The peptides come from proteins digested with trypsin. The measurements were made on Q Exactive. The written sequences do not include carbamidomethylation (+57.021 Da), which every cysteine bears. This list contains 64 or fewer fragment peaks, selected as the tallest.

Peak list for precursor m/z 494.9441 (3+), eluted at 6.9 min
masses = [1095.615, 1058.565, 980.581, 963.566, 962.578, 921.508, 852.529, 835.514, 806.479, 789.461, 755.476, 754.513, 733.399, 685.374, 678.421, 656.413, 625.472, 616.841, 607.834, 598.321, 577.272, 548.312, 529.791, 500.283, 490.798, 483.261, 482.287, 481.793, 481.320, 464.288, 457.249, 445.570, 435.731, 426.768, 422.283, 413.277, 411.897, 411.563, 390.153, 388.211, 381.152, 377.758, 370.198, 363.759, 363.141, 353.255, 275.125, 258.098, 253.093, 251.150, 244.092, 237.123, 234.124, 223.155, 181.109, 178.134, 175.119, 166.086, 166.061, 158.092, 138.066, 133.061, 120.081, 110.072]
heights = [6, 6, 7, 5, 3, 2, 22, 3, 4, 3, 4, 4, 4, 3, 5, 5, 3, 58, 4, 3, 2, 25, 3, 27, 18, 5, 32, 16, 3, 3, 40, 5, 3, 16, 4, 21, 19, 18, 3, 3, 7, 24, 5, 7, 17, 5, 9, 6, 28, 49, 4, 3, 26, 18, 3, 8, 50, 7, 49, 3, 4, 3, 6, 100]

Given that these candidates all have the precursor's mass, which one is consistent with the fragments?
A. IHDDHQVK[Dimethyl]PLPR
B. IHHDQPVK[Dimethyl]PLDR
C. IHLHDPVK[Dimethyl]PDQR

It is B, IHHDQPVK[Dimethyl]PLDR. In terms of matched b and y ions, the counts are 4 for A, 14 for B and 4 for C.

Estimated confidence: 0.90
Annotated peaks: y1 = 175.119 | y4 = 500.283 | y5 = 656.413 | y6 = 755.476 | y7 = 852.529 | y7(2+) = 426.768 | y8 = 980.581 | y8(2+) = 490.798 | y9 = 1095.615 | y9(2+) = 548.312 | y10(2+) = 616.841 | y10(3+) = 411.563 | y11(2+) = 685.374 | y11(3+) = 457.249 | b2 = 251.150 | b3 = 388.211 | y1-NH3 = 158.092 | y4-NH3 = 483.261 | y8-H2O = 962.578 | y8-NH3 = 963.566 | y8-H2O(2+) = 481.793 | y8-NH3(2+) = 482.287 | y10-H2O(2+) = 607.834 | b3-H2O = 370.198 | a2 = 223.155 | internal DQ = 244.092 | internal HD = 253.093 | internal HH = 275.125 | internal PVK[Dimethyl] = 353.255 | internal HDQ = 381.152 | internal HHD = 390.153 | internal PVK[Dimethyl]PLD = 678.421 | H immonium = 110.072 | y10(3+) M+1 = 411.897